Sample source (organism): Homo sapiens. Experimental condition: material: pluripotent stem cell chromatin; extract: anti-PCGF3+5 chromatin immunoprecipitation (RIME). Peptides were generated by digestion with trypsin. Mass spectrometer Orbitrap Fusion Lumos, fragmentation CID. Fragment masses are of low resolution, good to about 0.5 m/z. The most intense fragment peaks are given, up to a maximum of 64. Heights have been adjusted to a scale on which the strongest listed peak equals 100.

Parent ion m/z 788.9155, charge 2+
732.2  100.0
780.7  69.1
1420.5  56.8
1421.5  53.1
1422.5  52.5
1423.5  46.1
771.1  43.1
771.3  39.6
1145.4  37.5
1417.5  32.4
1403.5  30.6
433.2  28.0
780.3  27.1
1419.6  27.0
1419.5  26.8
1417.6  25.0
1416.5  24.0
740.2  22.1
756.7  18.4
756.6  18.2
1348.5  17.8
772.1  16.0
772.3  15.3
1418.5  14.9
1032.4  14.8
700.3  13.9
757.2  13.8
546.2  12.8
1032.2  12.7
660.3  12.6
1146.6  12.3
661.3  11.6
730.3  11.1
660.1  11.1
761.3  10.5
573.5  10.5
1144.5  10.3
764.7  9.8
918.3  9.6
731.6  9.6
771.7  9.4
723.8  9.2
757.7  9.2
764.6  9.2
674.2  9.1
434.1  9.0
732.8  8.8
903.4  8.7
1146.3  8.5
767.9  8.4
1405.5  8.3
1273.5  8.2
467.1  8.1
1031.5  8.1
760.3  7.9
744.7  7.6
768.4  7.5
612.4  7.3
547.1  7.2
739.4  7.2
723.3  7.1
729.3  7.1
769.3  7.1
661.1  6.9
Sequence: [TMTpro]-QLNENK[Glutaryl]QER
Confidence: tentative
Neutral mass: 1575.816 Da
Ion assignments: b4-H2O or y5-NH3 = 771.3; b6 = 1145.4; b1 = 433.2; b2 = 546.2; b3 = 660.3; y8 = 1144.5; y4 = 674.2; b1 isotope = 434.1; b5 = 903.4; b6 isotope = 1146.3; b7 = 1273.5; y7 = 1031.5